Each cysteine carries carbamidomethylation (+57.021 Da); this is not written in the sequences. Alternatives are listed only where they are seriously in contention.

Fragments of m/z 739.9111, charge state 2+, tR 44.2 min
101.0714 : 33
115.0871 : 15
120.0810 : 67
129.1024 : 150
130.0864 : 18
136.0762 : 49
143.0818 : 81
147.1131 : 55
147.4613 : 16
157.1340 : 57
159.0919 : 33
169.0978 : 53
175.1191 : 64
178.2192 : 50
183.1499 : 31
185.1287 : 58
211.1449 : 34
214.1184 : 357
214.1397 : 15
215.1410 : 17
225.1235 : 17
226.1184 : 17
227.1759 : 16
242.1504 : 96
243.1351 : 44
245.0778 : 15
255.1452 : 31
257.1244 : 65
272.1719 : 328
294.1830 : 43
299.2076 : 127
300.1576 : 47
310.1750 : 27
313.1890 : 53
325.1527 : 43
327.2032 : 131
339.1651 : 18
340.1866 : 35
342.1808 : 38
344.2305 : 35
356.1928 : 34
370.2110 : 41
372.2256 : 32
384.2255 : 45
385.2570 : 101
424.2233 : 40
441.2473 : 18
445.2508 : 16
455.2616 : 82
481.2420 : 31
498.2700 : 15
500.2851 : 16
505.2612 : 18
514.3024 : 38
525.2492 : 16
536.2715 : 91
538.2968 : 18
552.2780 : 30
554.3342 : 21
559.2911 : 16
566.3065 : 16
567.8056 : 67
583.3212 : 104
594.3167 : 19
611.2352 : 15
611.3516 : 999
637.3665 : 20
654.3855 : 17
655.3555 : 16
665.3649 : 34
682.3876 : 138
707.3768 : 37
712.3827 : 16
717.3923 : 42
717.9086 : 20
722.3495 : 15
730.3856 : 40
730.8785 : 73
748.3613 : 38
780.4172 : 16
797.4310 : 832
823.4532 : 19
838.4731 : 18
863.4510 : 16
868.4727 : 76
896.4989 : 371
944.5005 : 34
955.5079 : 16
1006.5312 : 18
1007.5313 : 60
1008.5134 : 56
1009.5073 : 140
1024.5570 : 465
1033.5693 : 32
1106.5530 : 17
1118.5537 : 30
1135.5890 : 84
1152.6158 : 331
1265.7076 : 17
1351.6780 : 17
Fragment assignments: y4 = 514.30, y5 = 611.35, y6 = 797.43, y7 = 896.50, y8 = 1024.56, y9 = 1152.62, y10 = 1265.71, b2 = 143.08, b3 = 214.12, b4 = 327.20, b5 = 455.26, b6 = 583.32, b7 = 682.39, b8 = 868.47, y2-H2O = 211.14, y3-H2O = 340.19, y8-NH3 = 1007.53, y9-NH3 = 1135.59, y9-H2O++ = 567.81, b7-NH3 = 665.36, a2 = 115.09, a4 = 299.21, a7 = 654.39, internal-AL-CO = 157.13, internal-AL = 185.13, internal-EI-CO = 215.14, internal-EI-H2O = 225.12, internal-LQ = 242.15, internal-EI = 243.14, internal-QQ = 257.12, internal-ALQ = 313.19, internal-QQV = 356.19, internal-LQQ = 370.21, internal-AALQ = 384.23, internal-ALQQ = 441.25, immonium Q = 101.07, immonium W = 159.09
Proposed peptide: AAALQQVWPREIP (possible, 50%); else AAALQQVWRPEIP (unlikely, 25%)

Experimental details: Peptides were fragmented with HCD and the spectra were recorded on Orbitrap Fusion ETD. Origin: chemical peptide synthesis.